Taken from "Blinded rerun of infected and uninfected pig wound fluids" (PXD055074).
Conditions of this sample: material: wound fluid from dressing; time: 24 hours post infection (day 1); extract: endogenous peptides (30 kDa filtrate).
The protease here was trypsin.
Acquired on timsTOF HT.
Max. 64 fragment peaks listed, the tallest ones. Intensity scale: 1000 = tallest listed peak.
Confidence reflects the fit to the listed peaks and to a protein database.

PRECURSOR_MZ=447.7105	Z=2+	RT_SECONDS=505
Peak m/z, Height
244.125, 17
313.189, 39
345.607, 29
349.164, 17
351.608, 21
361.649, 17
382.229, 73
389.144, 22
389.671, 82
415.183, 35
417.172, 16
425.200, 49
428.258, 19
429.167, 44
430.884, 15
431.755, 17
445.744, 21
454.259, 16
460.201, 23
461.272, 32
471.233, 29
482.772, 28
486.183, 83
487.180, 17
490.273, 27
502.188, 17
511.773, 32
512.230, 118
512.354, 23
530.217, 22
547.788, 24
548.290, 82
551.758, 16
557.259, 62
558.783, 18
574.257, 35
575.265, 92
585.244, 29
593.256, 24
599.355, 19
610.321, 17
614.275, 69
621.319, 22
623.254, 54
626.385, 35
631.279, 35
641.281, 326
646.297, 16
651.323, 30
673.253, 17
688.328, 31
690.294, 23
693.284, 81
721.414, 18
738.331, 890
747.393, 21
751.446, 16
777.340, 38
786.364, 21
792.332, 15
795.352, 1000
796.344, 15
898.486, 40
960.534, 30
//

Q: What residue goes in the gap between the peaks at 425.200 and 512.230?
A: The residue mass of serine (S) is 87.032, which matches the gap of 87.030.

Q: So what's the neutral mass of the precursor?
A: 893.406 Da, calculated as (m/z − 1.00728) × 2.

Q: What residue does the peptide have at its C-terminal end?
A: Tyrosine, Y.

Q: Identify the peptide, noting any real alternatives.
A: VGPESDKY - confident, 99%

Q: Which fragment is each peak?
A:
y7 795.352
y6 738.331
y5 641.281
y4 512.230
y7-NH3(2+) 389.671
y3 425.200
y7-H2O 777.340
b6 585.244
ESDK internal 460.201